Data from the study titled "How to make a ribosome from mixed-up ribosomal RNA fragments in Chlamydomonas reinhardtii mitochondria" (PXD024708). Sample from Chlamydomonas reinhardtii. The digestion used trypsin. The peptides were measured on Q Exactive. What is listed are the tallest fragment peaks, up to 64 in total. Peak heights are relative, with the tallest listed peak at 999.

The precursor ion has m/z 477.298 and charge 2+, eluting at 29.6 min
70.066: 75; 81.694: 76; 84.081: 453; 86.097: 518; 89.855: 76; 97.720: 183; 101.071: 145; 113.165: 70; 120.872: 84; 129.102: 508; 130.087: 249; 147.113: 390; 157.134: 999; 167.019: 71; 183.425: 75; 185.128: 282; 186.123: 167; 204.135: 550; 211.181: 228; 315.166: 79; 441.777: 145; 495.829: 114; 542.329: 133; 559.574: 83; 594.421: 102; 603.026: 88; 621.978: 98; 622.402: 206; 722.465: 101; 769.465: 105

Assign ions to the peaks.
a2 at 157.134, y2 at 204.135, L/I immonium at 86.097, y1-H2O at 129.102, K-NH3 immonium at 84.081, y1 at 147.113, b2 at 185.128, y1-NH3 at 130.087, b6 at 622.402, y2-H2O at 186.123, Q immonium at 101.071, y8++ at 441.777, y5 at 542.329, y7 at 769.465, y3-NH3 at 315.166, P immonium at 70.066

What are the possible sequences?
ALARPLQGK
ID confidence: 0.99

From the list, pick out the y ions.
y1, y2, y5, y7 and y8.

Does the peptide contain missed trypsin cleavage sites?
It has none.